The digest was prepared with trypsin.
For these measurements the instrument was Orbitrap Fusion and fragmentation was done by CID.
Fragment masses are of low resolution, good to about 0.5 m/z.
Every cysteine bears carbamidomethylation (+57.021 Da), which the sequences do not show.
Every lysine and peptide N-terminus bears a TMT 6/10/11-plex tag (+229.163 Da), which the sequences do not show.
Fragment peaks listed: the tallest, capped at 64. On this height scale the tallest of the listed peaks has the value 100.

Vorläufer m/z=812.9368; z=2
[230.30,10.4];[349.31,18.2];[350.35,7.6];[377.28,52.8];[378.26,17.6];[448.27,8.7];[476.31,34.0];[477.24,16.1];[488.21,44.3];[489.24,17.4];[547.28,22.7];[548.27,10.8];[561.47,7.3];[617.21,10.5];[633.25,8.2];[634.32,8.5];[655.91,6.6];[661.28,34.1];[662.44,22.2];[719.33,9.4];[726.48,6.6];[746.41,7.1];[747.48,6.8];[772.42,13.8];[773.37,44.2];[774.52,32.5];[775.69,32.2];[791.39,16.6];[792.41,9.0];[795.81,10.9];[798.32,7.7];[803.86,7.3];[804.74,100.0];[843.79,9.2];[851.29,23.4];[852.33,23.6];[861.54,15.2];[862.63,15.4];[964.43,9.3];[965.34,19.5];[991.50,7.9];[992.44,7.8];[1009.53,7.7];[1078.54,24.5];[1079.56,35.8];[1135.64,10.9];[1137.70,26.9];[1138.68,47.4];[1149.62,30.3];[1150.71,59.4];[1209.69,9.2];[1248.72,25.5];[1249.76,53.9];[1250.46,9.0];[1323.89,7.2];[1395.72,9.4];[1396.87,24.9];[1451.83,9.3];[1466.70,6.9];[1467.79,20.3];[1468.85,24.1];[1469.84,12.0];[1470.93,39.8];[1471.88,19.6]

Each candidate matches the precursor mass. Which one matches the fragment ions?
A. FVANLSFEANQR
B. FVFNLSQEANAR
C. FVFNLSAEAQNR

Selected: A, FVANLSFEANQR. Matched ions (b and y): 14 for A, 5 for B and 8 for C.

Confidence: 99%
Annotated peaks:
349.31 → a1
377.28 → b1
378.26 → b1 iso1
448.27 → a2
476.31 → b2
488.21 → y4
489.24 → y4 iso1
547.28 → b3
548.27 → b3 iso1
617.21 → y5
661.28 → b4
803.86 → parent-H2O++
851.29 → y7
861.54 → b6
964.43 → y8
991.50 → b7-NH3
1078.54 → y9
1137.70 → b8
1149.62 → y10
1248.72 → y11